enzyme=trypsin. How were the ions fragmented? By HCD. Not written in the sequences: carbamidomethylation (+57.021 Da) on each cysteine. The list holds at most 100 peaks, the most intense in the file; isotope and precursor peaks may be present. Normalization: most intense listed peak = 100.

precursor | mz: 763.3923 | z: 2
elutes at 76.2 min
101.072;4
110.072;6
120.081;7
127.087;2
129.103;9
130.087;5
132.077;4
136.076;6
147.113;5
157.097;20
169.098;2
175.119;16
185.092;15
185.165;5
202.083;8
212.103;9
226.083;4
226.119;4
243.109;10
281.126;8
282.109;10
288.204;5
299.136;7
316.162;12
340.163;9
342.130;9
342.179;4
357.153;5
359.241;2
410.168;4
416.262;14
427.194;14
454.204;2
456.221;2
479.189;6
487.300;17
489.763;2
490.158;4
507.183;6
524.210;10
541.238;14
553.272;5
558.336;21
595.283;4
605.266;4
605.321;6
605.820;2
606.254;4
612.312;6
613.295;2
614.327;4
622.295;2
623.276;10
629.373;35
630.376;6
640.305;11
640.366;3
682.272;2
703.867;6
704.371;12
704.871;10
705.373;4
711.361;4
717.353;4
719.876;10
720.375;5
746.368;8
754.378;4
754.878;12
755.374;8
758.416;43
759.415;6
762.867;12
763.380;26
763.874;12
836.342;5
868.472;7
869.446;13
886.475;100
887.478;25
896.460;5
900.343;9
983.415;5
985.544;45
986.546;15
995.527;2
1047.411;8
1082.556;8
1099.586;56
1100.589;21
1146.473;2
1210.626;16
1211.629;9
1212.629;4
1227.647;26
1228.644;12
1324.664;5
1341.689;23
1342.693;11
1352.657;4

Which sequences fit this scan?
SPNQNVQQ(deam)AAAGALR
Match confidence: 99%

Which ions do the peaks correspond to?
ion	m/z
imm Q	101.07
a_2	157.10
y_1	175.12
b_2	185.09
int. PN	212.10
int. NQ	243.11
b_3-18	281.13
b_3-17	282.11
y_2	288.20
b_3	299.14
int. PNQ	340.16
int. QNV	342.18
int. NQN	357.15
y_3	359.24
b_4-17	410.17
y_4	416.26
b_4	427.19
int. PNQN	454.20
int. NQNV	456.22
y_5	487.30
b_5-17	524.21
b_5	541.24
int. PNQNV	553.27
y_6	558.34
a_6	612.31
y_12^2	614.33
b_6-18	622.30
b_6-17	623.28
y_7	629.37
y_7 M+1	630.38
b_6	640.31
y_14-17^2	711.36
y_14^2	719.88
y_14^2 M+1	720.38
prec-17^2	754.88
prec-17^2 M+1	755.37
y_8	758.42
y_8 M+1	759.42
y_9-17	869.45
y_9	886.48
y_9 M+1	887.48
y_10	985.54
y_10 M+1	986.55
y_11-17	1082.56
y_11	1099.59
y_11 M+1	1100.59
y_12-17	1210.63
y_12-17 M+1	1211.63
y_12-17 M+2	1212.63
y_12	1227.65
y_12 M+1	1228.64
y_13-17	1324.66
y_13	1341.69
y_13 M+1	1342.69

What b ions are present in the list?
b2, b3, b4, b5 and b6.